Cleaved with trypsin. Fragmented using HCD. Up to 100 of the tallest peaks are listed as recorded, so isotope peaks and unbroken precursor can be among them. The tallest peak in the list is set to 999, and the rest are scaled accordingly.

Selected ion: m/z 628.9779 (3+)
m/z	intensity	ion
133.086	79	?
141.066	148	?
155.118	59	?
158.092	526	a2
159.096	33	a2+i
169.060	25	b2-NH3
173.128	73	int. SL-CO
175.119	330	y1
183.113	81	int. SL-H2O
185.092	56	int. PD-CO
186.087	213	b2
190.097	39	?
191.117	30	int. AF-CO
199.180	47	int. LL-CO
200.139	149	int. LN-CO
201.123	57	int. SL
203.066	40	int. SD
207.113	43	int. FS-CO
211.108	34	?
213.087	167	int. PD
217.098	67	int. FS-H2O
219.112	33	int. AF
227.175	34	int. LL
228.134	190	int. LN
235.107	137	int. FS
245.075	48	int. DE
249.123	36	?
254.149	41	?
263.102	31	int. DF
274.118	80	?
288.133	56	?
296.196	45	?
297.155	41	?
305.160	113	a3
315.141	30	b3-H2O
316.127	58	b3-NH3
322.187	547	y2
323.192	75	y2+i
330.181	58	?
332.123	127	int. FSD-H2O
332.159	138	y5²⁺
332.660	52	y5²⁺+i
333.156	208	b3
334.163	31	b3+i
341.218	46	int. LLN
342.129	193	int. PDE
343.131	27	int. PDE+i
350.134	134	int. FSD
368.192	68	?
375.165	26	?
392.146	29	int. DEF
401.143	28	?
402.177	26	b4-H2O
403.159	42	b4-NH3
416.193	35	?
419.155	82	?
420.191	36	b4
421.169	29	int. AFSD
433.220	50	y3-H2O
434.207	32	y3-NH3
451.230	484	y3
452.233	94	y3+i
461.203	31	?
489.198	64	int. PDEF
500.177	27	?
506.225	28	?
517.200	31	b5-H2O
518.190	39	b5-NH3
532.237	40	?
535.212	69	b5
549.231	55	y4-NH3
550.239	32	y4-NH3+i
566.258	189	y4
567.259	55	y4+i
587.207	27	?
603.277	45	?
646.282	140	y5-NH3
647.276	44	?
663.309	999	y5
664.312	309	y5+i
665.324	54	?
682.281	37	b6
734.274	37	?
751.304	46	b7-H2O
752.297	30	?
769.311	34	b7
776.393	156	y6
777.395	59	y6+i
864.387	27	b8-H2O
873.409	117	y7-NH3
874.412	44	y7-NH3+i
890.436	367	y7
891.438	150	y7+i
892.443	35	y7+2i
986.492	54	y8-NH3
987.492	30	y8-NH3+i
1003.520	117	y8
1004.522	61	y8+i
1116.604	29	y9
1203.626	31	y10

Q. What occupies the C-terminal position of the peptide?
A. R, arginine.

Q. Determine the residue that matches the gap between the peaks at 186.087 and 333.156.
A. Measured gap 147.069 versus residue mass 147.068: a match to phenylalanine (F).

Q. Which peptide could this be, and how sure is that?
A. NAFSDFSLLNLPDEFR
ID confidence: 99%
Could also be: none found